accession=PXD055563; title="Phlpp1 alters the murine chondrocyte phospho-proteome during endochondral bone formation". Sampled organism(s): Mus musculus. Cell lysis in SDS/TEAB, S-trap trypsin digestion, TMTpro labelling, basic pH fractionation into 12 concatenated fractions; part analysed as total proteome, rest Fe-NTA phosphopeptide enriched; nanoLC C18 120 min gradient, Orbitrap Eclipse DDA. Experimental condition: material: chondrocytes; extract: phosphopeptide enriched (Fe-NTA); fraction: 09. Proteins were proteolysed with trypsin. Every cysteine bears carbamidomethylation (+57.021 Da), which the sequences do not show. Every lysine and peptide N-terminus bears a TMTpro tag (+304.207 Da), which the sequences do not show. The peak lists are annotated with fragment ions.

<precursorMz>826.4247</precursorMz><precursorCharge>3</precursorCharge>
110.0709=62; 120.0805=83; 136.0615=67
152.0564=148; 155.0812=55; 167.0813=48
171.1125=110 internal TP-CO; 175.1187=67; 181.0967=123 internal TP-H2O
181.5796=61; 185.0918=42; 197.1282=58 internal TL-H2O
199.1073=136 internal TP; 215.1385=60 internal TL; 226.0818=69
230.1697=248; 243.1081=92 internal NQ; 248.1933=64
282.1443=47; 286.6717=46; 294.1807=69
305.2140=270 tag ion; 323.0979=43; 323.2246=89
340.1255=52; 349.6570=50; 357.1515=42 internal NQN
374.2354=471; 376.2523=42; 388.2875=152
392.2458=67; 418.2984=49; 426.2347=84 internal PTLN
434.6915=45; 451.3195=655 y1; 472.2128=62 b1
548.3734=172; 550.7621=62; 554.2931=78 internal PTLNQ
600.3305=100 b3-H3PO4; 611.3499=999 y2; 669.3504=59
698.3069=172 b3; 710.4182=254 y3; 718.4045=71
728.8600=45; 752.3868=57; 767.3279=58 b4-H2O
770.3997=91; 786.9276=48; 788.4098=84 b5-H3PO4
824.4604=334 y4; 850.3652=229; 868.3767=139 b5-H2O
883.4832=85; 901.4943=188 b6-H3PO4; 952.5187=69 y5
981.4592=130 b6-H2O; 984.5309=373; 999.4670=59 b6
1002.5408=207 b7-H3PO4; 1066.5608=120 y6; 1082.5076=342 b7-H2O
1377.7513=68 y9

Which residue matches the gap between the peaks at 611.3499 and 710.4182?
Measured gap 99.0683 versus residue mass 99.0684: a match to valine (V).

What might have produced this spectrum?
S[+79.9663]PESTLTPTLNQNVCK [secure, 99%]

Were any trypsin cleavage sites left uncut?
No missed sites.